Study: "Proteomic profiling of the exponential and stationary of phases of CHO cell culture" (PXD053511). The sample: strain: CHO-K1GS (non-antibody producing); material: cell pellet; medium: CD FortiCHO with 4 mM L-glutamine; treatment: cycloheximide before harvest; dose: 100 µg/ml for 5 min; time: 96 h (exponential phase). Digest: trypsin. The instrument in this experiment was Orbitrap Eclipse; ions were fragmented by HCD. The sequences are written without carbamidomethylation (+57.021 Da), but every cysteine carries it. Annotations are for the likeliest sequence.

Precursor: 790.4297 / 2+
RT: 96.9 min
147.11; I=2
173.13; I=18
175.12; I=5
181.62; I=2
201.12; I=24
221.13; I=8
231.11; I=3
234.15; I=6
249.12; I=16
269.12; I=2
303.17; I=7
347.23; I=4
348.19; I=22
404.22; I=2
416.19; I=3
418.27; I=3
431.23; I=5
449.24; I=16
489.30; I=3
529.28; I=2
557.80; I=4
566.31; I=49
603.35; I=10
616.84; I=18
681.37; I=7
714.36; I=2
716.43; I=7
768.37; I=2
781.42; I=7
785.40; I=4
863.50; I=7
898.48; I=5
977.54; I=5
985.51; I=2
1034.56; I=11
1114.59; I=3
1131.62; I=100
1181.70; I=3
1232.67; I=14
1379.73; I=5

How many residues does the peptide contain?
Its length is 15 residues.

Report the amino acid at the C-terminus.
That is lysine (K).

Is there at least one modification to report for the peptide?
No, none to report.

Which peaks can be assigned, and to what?
y1 +K 147.11; y2 +S 234.15; y3 +L 347.23; y4 +A 418.27; y5 +A 489.30; y6 +N 603.35; y7 +I 716.43; y8 +F 863.50; y9 +N 977.54; y10 +G 1034.56; y11 +P 1131.62; y11^2 566.31; y12 +T 1232.67; y12^2 616.84; y13 +F 1379.73; b2 +SL 201.12; b3 +F 348.19; b4 +T 449.24; y11-NH3 1114.59; y11-NH3^2 557.80; y13-H2O^2 681.37; b4-H2O 431.23; a2 173.13; p-H2O^2 781.42; int(FT-CO) 221.13; int(FT-H2O) 231.11; int(FT) 249.12; int(PGN) 269.12; int(PGNF) 416.19; int(PGNFI) 529.28

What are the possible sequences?
SLFTPGNFINAALSK, near certain

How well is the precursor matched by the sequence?
Using the theoretical m/z of 790.4276, one obtains an error of +2.7 ppm.

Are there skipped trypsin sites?
No, none.

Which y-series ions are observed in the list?
y1, y2, y3, y4, y5, y6, y7, y8, y9, y10, y11, y12 and y13.